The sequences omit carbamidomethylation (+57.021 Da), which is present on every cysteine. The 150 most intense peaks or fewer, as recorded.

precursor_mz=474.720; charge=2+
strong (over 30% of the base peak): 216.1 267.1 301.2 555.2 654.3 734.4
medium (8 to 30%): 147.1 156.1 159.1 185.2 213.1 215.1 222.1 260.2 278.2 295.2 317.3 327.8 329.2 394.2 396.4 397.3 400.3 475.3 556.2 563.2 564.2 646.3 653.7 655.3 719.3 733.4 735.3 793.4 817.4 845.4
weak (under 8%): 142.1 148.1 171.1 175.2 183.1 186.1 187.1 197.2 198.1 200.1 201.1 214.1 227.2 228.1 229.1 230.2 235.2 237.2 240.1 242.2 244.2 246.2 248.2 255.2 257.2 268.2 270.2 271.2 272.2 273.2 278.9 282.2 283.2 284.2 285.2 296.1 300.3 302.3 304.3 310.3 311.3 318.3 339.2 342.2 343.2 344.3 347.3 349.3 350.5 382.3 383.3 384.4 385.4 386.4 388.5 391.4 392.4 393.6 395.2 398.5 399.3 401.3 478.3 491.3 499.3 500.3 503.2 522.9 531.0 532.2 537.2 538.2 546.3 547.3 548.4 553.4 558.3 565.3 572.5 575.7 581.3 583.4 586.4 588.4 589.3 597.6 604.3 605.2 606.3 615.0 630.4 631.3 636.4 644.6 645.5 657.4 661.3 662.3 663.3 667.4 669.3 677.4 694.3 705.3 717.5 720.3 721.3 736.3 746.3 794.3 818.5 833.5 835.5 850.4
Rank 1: MYVHYVH, 0.90
PTMs: none
Formula: C45H61N11O10S
Calculated mass: 947.4324 Da
Cleavages seen: 5 of 6
Precursor neutral mass: 947.425 Da
Stretches of unproven order: H4-Y5
Fragment annotation: 156.1 (y(1)), 255.2 (y(2)), 267.1 (a(2)), 278.2 (y(4)^2), 295.2 (b(2)), 327.8 (y(5)^2), 394.2 (b(3)), 397.3 (b(6)^2), 555.2 (y(4)), 556.2 (y(4) isotope), 654.3 (y(5)), 655.3 (y(5) isotope), 694.3 (b(5)), 793.4 (b(6)), 794.3 (b(6) isotope), 817.4 (y(6)), 818.5 (y(6) isotope)

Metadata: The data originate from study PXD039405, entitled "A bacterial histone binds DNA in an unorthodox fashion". Sample conditions: organism: Bdellovibrio bacteriovorus; material: cells; extract: sucrose gradient top fraction (soluble cytosolic proteins); method: LTQ Orbitrap Velos, CID, 120 min stepped gradient. Cleavage enzyme: trypsin. Fragmentation method: CID. Low-resolution MS/MS; allow 0.5 m/z on fragment masses.